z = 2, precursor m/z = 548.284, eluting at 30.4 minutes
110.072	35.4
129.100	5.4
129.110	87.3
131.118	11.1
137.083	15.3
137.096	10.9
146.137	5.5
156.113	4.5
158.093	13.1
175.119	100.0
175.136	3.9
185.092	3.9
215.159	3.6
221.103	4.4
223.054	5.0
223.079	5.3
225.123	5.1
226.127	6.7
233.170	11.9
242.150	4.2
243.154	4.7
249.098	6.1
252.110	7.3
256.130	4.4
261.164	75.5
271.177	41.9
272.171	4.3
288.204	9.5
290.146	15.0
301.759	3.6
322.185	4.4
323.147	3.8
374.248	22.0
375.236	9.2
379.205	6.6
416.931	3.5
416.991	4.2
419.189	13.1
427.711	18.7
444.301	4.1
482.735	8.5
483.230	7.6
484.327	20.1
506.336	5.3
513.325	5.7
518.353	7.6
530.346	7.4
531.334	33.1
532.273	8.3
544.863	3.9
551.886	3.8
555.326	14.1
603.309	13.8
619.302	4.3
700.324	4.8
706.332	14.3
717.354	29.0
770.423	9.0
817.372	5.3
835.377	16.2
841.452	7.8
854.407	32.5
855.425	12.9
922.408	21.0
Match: IQHNALEDR
P(correct): 0.99
Mods: none
Elemental formula: C45H74N16O16
Organism: Homo sapiens
Specificity: one end was not made by the enzyme
Order taken from the database: I1-Q2
Marked peaks: 110.072 = immonium H, 158.093 = y1-NH3, 175.119 = y1, 225.123 = b2-NH3, 242.150 = b2, 290.146 = y2, 323.147 = int HNA, 379.205 = b3, 419.189 = y3, 427.711 = y7^2, 482.735 = y8-H2O^2, 483.230 = y8-NH3^2, 532.273 = y4, 603.309 = y5, 700.324 = y6-NH3, 717.354 = y6, 854.407 = y7

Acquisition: Biological source: Homo sapiens. Cryostat sections lysed in SDS/DTT, alkylated, ethanol precipitated; lysines chemically acetylated with NAS-d3 for global/acetylome, or Fe(III)-IMAC phosphopeptide enrichment; tryptic digestion; nanoLC C18 on Q Exactive HF-X, top20 or top15 DDA. The sample: material: brain tissue, entorhinal cortex; clinical group: Alzheimer's disease (Braak stage III-IV); extract: NAS-d3 chemical acetylation, unenriched peptides (global proteome and acetylome). Enzymatic digestion was performed using trypsin. For these spectra the fragmentation method was HCD.